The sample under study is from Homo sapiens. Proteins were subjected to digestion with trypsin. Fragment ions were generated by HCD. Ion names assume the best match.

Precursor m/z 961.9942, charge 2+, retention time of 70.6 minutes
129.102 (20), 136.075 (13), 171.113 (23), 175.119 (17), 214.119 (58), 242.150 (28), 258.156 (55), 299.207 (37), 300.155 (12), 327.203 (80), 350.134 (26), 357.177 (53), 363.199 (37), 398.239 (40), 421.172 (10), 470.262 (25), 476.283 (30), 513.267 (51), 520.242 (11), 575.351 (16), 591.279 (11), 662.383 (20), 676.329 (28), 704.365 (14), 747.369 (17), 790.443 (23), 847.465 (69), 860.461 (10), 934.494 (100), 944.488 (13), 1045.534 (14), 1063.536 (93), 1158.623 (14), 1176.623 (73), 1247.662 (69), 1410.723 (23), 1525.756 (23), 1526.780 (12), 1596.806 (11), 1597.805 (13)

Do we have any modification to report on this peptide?
Yep: carbamylation on the N-terminus.

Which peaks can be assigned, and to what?
- 129.102: a(1)+
- 136.075: imm. Y
- 171.113: int GL
- 175.119: y(1)+
- 214.119: b(2)+
- 242.150: int GLA
- 258.156: y(2)-H2O+
- 299.207: a(3)+
- 300.155: int LAD
- 327.203: b(3)+
- 350.134: int ADY
- 357.177: int GLAD
- 363.199: y(3)+
- 398.239: b(4)+
- 421.172: int ADYA
- 476.283: y(4)+
- 513.267: b(5)+
- 575.351: y(5)+
- 662.383: y(6)+
- 676.329: b(6)+
- 747.369: b(7)+
- 790.443: y(8)+
- 847.465: y(9)+
- 934.494: y(10)+
- 1045.534: y(11)-H2O+
- 1063.536: y(11)+
- 1176.623: y(12)+
- 1247.662: y(13)+
- 1410.723: y(14)+
- 1525.756: y(15)+

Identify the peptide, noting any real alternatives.
[+43.0058]-IGLADYALESGGASVISTR, 99%

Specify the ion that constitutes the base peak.
m/z: 934.494 | Ion: y(10)+ | Description: the last 10 residues (SGGASVISTR), charge 1+

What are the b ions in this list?
b2, b3, b4, b5, b6 and b7.

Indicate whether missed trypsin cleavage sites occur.
Count: 0.

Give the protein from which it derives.
SUN domain-containing protein 2 (SUN2, Q9UH99), residues 544 to 562.